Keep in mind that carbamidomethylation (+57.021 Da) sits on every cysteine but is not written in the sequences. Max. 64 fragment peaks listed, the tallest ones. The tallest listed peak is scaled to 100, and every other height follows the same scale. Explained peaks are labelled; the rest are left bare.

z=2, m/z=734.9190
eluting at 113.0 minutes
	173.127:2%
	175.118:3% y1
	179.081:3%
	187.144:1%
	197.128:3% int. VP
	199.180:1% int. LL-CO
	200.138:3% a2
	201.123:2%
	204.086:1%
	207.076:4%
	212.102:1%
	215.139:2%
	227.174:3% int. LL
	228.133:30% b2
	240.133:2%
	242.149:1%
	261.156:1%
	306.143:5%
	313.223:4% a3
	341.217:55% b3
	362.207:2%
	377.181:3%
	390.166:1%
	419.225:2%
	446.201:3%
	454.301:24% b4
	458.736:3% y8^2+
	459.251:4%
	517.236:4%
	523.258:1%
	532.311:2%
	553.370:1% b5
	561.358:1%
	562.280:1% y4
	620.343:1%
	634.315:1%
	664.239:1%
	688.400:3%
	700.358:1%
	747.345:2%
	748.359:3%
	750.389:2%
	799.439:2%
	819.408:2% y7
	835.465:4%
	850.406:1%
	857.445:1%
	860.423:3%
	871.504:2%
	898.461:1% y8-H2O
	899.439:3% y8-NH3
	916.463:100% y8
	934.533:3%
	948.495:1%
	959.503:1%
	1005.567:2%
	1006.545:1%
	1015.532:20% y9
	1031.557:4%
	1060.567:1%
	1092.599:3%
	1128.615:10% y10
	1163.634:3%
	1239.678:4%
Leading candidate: [Carbamyl]-ALLLVPASVNCLR
Confidence: near certain, 99%
PTMs: carbamylation on the N-terminus; Calculated mass: 1467.8232 Da; Precursor mass error: +0.2 ppm; Share of listed intensity explained: 72%; Backbone bonds with an ion: 7 of 12; Source protein: Nucleoporin NUP188 (NUP188, Q5SRE5); Taxon: Homo sapiens; Precursor neutral mass: 1467.823 Da

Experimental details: Source organism: Homo sapiens. Recorded for this sample: strain: NB4; material: cells; medium: RPMI-1640; method: label-free nanoLC-MS/MS, Q Exactive, Top10 HCD. Proteolysis: trypsin. Fragmentation: HCD.